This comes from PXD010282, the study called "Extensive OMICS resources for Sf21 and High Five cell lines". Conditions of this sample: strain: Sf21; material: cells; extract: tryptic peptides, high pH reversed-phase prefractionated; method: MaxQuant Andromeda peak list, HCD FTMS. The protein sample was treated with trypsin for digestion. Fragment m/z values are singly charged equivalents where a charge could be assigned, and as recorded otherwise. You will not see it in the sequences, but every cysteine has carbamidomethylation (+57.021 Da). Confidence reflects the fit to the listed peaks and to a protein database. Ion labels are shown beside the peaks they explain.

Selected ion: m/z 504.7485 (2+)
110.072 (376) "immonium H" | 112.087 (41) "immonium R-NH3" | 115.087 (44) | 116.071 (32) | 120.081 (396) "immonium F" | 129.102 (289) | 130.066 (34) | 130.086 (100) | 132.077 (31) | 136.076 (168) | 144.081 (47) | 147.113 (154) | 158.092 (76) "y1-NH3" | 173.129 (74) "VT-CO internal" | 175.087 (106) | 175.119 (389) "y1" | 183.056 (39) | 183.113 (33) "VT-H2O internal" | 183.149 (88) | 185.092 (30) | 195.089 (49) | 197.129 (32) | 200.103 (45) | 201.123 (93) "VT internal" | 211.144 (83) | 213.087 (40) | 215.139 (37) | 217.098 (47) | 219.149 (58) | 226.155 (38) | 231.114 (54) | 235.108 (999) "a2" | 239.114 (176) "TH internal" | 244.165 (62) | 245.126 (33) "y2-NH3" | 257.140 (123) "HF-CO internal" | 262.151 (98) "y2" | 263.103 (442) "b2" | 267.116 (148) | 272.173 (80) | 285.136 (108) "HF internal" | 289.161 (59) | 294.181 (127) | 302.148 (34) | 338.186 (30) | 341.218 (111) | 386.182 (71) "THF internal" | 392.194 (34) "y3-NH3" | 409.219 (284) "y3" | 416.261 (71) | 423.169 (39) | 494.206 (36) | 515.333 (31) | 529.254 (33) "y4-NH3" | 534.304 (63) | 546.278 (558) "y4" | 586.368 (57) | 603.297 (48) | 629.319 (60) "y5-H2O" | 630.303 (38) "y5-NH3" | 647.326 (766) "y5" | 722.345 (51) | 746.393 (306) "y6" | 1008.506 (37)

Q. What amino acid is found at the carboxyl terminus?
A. Arginine (R).

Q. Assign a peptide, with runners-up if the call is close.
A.
1. DFVTHFSR: 99%

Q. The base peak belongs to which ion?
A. The peak at m/z 235.108 is a2: the first 2 residues (DF), charge 1+, minus CO.

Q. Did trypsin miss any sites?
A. None present.

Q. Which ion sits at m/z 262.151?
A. Ion: y2. m/z: 262.151. Corresponds to the last 2 residues (SR), charge 1+.

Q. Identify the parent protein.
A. Calpain-A isoform X1 (LOC118276629, A0A9R0DYT5, Spodoptera frugiperda), residues 520 to 527; the same sequence is also encoded elsewhere (other genes: 1).